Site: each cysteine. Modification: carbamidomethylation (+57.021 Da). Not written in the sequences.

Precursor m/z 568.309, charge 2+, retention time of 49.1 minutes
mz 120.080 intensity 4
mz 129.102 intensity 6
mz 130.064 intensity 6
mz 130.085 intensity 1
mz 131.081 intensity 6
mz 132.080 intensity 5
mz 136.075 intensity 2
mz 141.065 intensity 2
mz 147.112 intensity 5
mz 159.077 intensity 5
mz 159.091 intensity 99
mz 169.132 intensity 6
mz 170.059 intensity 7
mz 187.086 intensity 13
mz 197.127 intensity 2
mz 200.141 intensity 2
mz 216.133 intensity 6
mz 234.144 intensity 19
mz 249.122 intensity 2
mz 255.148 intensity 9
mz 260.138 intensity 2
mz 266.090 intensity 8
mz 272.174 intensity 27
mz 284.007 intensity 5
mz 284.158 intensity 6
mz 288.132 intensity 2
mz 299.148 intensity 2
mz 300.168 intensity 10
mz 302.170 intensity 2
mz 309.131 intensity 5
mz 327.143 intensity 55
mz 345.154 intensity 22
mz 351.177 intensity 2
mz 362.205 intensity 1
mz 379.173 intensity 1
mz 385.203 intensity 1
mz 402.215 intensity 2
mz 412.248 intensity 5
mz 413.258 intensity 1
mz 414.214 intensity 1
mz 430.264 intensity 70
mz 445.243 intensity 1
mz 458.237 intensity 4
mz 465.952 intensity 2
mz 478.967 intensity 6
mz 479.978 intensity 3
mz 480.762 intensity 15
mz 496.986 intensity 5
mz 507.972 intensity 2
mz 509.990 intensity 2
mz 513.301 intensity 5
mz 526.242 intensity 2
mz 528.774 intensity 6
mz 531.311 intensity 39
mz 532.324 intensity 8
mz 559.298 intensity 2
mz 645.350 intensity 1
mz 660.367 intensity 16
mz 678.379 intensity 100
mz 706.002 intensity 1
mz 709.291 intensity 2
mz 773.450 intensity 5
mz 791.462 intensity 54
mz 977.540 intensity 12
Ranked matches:
* GTWLFTPVSK, near certain, 99%
Modifications: none
Formula: C55H82N12O14
Theoretical neutral mass: 1134.6073 Da
Precursor neutral mass: 1134.603 Da
Marked peaks:
mz 120.080 intensity 4 <immonium F>
mz 129.102 intensity 6 <y1-H2O>
mz 130.064 intensity 6 <?>
mz 130.085 intensity 1 <y1-NH3>
mz 131.081 intensity 6 <a2>
mz 132.080 intensity 5 <?>
mz 136.075 intensity 2 <?>
mz 141.065 intensity 2 <b2-H2O>
mz 147.112 intensity 5 <y1>
mz 159.077 intensity 5 <b2>
mz 159.091 intensity 99 <immonium W>
mz 169.132 intensity 6 <int PV-CO>
mz 170.059 intensity 7 <?>
mz 187.086 intensity 13 <?>
mz 197.127 intensity 2 <int PV>
mz 200.141 intensity 2 <?>
mz 216.133 intensity 6 <y2-H2O>
mz 234.144 intensity 19 <y2>
mz 249.122 intensity 2 <int FT>
mz 255.148 intensity 9 <?>
mz 260.138 intensity 2 <int TW-CO>
mz 266.090 intensity 8 <?>
mz 272.174 intensity 27 <int WL-CO>
mz 284.007 intensity 5 <?>
mz 284.158 intensity 6 <int PVS>
mz 288.132 intensity 2 <int TW>
mz 299.148 intensity 2 <?>
mz 300.168 intensity 10 <int WL>
mz 302.170 intensity 2 <?>
mz 309.131 intensity 5 <?>
mz 327.143 intensity 55 <b3-H2O>
mz 345.154 intensity 22 <b3>
mz 351.177 intensity 2 <?>
mz 362.205 intensity 1 <int LFT>
mz 379.173 intensity 1 <?>
mz 385.203 intensity 1 <?>
mz 402.215 intensity 2 <?>
mz 412.248 intensity 5 <?>
mz 413.258 intensity 1 <?>
mz 414.214 intensity 1 <?>
mz 430.264 intensity 70 <y4>
mz 445.243 intensity 1 <int FTPV>
mz 458.237 intensity 4 <b4>
mz 465.952 intensity 2 <?>
mz 478.967 intensity 6 <?>
mz 479.978 intensity 3 <?>
mz 480.762 intensity 15 <y8-NH3 2+>
mz 496.986 intensity 5 <?>
mz 507.972 intensity 2 <?>
mz 509.990 intensity 2 <?>
mz 513.301 intensity 5 <y5-H2O>
mz 526.242 intensity 2 <?>
mz 528.774 intensity 6 <?>
mz 531.311 intensity 39 <y5>
mz 532.324 intensity 8 <?>
mz 559.298 intensity 2 <precursor-H2O 2+>
mz 645.350 intensity 1 <?>
mz 660.367 intensity 16 <y6-H2O>
mz 678.379 intensity 100 <y6>
mz 706.002 intensity 1 <?>
mz 709.291 intensity 2 <?>
mz 773.450 intensity 5 <y7-H2O>
mz 791.462 intensity 54 <y7>
mz 977.540 intensity 12 <y8>

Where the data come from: This one is from Homo sapiens. Precursors were fragmented using HCD.